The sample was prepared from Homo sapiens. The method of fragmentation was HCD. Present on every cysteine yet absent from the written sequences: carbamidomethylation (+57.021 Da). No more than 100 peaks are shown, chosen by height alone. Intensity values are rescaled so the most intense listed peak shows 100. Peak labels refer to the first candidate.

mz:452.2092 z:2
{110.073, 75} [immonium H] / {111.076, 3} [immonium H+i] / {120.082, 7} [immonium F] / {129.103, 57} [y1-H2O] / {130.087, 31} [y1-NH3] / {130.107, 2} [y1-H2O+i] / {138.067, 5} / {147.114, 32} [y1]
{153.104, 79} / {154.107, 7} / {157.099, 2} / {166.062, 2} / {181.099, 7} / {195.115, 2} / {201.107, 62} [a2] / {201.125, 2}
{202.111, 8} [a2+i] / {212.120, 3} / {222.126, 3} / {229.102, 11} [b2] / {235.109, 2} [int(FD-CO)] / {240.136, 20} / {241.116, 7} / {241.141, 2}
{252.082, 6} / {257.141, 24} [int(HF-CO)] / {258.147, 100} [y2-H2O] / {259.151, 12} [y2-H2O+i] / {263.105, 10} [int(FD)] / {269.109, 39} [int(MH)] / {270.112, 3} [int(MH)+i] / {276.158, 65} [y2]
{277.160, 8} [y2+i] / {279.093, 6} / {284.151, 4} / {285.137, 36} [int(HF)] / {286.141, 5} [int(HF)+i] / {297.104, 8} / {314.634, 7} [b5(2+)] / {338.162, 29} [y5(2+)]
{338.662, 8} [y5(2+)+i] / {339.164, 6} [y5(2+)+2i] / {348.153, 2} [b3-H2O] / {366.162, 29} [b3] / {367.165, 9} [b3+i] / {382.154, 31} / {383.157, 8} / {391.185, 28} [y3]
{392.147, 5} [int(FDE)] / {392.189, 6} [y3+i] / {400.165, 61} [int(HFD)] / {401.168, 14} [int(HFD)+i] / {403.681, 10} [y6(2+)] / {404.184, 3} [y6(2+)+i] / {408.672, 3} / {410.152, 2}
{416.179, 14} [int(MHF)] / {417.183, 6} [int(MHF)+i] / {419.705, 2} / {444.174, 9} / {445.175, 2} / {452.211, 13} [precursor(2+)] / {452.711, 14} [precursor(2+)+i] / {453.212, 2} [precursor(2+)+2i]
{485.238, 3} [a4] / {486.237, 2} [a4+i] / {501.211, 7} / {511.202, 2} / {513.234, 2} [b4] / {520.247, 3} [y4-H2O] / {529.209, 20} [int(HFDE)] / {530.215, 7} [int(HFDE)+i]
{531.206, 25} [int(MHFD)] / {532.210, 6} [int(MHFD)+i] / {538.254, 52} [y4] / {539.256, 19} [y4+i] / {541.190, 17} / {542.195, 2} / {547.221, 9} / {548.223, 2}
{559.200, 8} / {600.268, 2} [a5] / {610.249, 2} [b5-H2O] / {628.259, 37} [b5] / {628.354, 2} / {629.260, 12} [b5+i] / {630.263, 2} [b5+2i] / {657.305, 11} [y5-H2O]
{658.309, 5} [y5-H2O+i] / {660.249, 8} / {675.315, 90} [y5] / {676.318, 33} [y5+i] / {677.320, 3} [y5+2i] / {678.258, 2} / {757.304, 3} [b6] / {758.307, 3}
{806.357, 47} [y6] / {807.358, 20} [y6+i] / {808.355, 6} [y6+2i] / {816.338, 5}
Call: PMHFDEK (almost certain)
Modifications: none
Precursor error: +9.1 ppm
Protein match: ERO1-like protein beta (ERO1B, Q86YB8)
Precursor neutral mass: 902.404 Da
Stretches of unproven order: none